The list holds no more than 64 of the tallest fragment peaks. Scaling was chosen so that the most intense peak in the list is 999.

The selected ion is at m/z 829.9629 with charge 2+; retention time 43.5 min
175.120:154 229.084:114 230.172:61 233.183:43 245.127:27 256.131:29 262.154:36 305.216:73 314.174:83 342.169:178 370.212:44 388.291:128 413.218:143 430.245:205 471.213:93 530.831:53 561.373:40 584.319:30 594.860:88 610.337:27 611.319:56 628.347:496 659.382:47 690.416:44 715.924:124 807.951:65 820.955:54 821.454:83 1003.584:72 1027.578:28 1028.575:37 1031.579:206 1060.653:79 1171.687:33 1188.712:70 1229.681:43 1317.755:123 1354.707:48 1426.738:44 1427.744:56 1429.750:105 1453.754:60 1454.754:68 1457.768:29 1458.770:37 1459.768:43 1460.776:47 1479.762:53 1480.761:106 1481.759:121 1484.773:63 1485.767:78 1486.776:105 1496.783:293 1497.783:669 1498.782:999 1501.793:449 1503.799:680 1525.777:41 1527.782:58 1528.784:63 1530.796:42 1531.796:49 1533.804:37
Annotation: 175.120 y1, 229.084 b2, 245.127 y2-NH3, 256.131 internal-PAS, 262.154 y2, 305.216 whole tag, 314.174 a3, 342.169 b3, 413.218 y4-NH3, 430.245 y4, 471.213 b4, 530.831 y7^2, 594.860 y8^2, 610.337 y6-H2O, 611.319 y6-NH3, 628.347 y6, 659.382 y9^2, 690.416 internal-EQK(+304.21), 715.924 y10^2, 820.955 p-H2O^2, 821.454 p-NH3^2, 1003.584 a6, 1031.579 b6, 1060.653 y7, 1171.687 y8-NH3, 1188.712 y8, 1229.681 b8, 1317.755 y9
Peptide: (+42.01)-GEIEQK(+304.21)PTPASR, 0.99
Formula: C65[13C]7H120N18[15N]2O24
Calculated monoisotopic mass: 1657.8960 Da
Error: +9.2 ppm
Share of listed intensity explained: 37%
Cleavages seen: 8 of 11
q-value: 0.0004
From protein: FERM, ARHGEF and pleckstrin domain-containing protein 1 (Farp1, F8VPU2)
Measured neutral mass: 1657.911 Da

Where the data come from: Organism(s): Mus musculus. Recorded for this sample: run type: fraction series; material: neocortex; fraction: basic pH fraction 30. Protease: trypsin. The fragmentation method was HCD, and the measurements were made on Orbitrap Exploris 480.